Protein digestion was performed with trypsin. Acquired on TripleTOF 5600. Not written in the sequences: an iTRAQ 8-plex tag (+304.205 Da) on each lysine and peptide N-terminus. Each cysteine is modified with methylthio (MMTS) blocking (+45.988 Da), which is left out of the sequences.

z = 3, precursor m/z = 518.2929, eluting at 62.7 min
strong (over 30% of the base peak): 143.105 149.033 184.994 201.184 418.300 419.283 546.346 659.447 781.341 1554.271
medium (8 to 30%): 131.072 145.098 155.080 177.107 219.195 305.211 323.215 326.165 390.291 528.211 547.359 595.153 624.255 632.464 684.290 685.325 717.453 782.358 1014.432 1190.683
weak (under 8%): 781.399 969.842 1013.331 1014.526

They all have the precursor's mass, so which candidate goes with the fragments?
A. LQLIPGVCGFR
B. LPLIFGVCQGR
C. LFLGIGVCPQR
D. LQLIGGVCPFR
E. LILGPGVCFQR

LQLIPGVCGFR (A).

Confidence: 0.99
Peak assignments:
y_4	528.211
y_6 +GV	684.290
y_7 +P	781.341
b_1 +L	418.300
b_2 +Q	546.346
b_3 +L	659.447
intact tag	305.211